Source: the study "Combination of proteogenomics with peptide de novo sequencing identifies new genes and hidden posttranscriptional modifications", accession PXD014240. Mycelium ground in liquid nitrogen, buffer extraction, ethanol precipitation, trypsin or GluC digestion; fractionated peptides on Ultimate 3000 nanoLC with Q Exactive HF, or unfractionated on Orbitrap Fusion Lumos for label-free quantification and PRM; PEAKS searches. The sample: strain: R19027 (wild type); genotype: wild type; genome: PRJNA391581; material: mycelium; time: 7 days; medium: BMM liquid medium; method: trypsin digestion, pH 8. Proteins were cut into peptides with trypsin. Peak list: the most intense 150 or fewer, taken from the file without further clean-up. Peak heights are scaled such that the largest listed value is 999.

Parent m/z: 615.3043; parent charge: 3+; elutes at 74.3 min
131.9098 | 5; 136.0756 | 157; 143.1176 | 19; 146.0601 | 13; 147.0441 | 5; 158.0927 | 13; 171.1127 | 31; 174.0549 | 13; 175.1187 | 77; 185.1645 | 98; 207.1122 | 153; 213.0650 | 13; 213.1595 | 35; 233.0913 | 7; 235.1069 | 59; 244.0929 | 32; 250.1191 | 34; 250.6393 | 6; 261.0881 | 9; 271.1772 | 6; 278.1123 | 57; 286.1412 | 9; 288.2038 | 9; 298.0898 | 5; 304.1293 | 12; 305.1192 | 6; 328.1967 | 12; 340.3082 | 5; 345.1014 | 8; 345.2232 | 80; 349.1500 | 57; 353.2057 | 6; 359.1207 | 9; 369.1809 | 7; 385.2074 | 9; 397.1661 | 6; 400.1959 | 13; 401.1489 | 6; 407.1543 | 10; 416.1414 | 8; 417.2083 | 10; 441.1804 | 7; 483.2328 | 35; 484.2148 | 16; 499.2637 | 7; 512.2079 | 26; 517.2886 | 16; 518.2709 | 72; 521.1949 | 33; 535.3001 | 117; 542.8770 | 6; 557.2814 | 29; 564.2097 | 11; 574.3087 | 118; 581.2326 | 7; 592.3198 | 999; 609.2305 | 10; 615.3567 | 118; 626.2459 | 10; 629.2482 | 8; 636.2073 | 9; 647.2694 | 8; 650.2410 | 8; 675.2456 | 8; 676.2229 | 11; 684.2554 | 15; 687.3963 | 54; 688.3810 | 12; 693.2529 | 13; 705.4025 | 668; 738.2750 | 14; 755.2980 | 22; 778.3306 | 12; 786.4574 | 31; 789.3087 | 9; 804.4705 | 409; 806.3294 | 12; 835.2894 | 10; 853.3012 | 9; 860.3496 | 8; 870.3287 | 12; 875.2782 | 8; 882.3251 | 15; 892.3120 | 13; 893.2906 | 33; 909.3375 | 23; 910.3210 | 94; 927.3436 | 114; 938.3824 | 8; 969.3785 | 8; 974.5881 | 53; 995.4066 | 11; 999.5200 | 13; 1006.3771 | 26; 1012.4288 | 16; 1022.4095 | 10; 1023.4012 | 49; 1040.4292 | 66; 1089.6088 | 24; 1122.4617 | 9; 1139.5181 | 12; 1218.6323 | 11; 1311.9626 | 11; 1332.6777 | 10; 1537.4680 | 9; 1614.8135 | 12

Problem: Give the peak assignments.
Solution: 175.1187 (y1 +R) | 288.2038 (y2 +L) | 345.2232 (y3 +G) | 535.3001 (y4 +W[Trp->Kynurenin]) | 592.3198 (y5 +G) | 705.4025 (y6 +L) | 353.2057 (y6++) | 804.4705 (y7 +V) | 1089.6088 (y10 +DGI) | 1218.6323 (y11 +E) | 1332.6777 (y12 +N) | 235.1069 (b2 +AY) | 349.1500 (b3 +N) | 512.2079 (b4 +Y) | 755.2980 (b6 +NE) | 870.3287 (b7 +D) | 927.3436 (b8 +G) | 1040.4292 (b9 +I) | 158.0927 (y1-NH3) | 271.1772 (y2-NH3) | 328.1967 (y3-NH3) | 517.2886 (y4-H2O) | 518.2709 (y4-NH3) | 688.3810 (y6-NH3) | 609.2305 (b5-NH3) | 738.2750 (b6-NH3) | 853.3012 (b7-NH3) | 909.3375 (b8-H2O) | 910.3210 (b8-NH3) | 1022.4095 (b9-H2O) | 1023.4012 (b9-NH3) | 1122.4617 (b10-NH3) | 207.1122 (a2) | 484.2148 (a4) | 1012.4288 (a9) | 143.1176 (internal GI-CO) | 171.1127 (internal GI) | 185.1645 (internal IV-CO) | 213.1595 (internal IV) | 244.0929 (internal NE) | 250.1191 (internal YN-CO) | 278.1123 (internal YN) | 286.1412 (internal DGI) | 359.1207 (internal NED) | 385.2074 (internal DGIV) | 407.1543 (internal YNE) | 416.1414 (internal NEDG) | 521.1949 (internal NYNE) | 136.0756 (immonium Y)

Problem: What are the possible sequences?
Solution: AYNYNEDGIVLGW[Trp->Kynurenin]GLR
How sure: 90%